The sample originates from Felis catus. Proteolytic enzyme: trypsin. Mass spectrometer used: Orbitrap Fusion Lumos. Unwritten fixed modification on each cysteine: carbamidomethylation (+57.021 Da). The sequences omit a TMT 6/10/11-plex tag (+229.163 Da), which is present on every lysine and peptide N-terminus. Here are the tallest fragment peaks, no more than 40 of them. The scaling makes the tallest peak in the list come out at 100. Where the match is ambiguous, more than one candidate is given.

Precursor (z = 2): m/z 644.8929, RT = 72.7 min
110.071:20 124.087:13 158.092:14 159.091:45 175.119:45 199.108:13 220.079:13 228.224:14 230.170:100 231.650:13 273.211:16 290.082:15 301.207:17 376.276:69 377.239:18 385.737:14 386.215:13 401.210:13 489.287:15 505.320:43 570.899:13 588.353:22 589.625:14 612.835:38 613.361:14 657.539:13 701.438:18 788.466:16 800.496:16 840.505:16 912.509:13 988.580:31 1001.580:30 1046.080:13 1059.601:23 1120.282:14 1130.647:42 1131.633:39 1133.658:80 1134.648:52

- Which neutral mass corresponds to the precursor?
  First m/z − 1.00728, then × 2: 1287.771 Da.

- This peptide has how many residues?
  11 residues long.

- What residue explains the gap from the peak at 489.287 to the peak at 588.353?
  Between the peaks lies a gap of 99.066, matching valine (V), for which the residue mass is 99.068.

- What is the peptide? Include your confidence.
  ASTVLSVGGIR, confident

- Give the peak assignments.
  - 158.09: y1-NH3
- 175.12: y1
- 230.17: intact tag
- 273.21: a1
- 301.21: b1
- 489.29: b3
- 588.35: b4
- 701.44: b5
- 788.47: b6
- 800.50: y8
- 988.58: y10
- 1001.58: b9

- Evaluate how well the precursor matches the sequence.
  Computed m/z 644.8929, giving -0.1 ppm error.

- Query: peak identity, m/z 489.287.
  m/z 489.287 is identified as b3, representing the first 3 residues (AST), charge 1+.

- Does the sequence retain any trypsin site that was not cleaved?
  No site was missed.

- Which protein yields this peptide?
  FAD-dependent oxidoreductase domain-containing protein 1 (FOXRED1, A0ABI7YWZ9), residues 147 to 157.